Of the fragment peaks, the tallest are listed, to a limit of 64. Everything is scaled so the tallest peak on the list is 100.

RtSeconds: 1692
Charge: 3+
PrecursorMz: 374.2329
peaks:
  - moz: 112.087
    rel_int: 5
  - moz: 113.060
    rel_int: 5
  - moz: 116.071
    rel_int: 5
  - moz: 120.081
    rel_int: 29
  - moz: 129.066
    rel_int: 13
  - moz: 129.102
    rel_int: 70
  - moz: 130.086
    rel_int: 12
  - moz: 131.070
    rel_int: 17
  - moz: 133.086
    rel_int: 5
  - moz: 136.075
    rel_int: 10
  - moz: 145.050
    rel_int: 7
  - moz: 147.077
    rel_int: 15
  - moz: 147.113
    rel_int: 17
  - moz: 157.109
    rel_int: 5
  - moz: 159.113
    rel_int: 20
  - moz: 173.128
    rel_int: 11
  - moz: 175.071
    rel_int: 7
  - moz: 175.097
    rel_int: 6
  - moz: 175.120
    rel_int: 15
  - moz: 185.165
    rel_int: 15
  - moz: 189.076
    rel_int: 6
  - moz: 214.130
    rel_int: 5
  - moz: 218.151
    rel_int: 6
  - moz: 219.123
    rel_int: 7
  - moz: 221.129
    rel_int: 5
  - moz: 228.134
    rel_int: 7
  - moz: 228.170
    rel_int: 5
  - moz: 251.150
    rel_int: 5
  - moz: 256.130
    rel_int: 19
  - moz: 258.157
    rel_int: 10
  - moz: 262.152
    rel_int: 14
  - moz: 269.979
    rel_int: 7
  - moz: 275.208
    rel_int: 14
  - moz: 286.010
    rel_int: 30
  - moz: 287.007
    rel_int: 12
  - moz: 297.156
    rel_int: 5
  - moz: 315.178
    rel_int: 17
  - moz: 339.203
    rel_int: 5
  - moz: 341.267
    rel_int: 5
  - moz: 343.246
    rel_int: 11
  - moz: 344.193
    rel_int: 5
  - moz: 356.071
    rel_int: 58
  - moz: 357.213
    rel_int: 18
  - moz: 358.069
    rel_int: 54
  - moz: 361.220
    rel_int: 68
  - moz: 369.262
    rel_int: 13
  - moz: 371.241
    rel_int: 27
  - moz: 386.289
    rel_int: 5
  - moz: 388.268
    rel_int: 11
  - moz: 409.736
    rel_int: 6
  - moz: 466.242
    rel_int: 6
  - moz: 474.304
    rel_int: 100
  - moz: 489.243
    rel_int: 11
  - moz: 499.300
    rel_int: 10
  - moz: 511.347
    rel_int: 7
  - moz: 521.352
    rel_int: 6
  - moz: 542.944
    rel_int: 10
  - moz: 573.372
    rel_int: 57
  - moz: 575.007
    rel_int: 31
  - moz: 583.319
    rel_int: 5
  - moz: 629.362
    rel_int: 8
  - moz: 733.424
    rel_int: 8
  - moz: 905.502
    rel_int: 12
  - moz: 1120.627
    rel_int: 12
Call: RTIQTFVKK, 90%
Mods: none | Theoretical neutral mass: 1119.6764 Da | Matched intensity: 21% | Cleavages seen: 5 of 8 | Protein match: PHD finger protein 23 (PHF23, Q9BUL5) | Position in protein: 85-93 | Residues the ladder does not order: R1-T2, T5-V7
Labelled peaks:
129.10,y1-H2O
120.08,F immonium
371.24,b3
147.11,y1
275.21,y2
130.09,y1-NH3
343.25,a3
258.16,b2
499.30,b4
733.42,y6-NH3
112.09,R-NH3 immonium
583.32,b5-NH3

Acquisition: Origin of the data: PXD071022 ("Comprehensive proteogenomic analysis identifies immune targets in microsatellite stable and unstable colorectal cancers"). organism=Homo sapiens. Protease treatment was omitted before the peptides were measured. Instrument: Orbitrap Ascend.